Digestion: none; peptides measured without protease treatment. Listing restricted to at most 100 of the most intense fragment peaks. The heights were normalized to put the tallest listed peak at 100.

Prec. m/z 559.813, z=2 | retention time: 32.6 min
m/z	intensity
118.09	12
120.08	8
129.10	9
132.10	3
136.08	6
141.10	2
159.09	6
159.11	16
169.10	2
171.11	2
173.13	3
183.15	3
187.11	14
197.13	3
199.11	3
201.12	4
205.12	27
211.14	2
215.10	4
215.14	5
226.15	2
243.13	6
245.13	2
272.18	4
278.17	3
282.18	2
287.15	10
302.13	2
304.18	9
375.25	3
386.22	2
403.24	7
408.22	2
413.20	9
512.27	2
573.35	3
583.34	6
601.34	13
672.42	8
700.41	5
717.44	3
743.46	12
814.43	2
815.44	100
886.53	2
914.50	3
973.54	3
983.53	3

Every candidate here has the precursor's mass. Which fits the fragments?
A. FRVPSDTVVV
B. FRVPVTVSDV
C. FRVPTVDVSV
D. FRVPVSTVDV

Selected: C, FRVPTVDVSV.

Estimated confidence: almost certain, 99%
Ion assignments:
815.44: b7
205.12: y2
187.11: y2-H2O
601.34: b5
118.09: y1
287.15: b2-NH3
413.20: internal-PTVD
304.18: b2
120.08: imm F
672.42: a6
403.24: b3
583.34: b5-H2O
700.41: b6
215.10: internal-VD
201.12: internal-TV
173.13: internal-TV-CO
197.13: internal-VP
983.53: b9-H2O
375.25: a3
199.11: internal-PT
914.50: b8
573.35: a5
386.22: b3-NH3
512.27: internal-PTVDV
171.11: internal-PT-CO
408.22: b7 2+
302.13: internal-DVS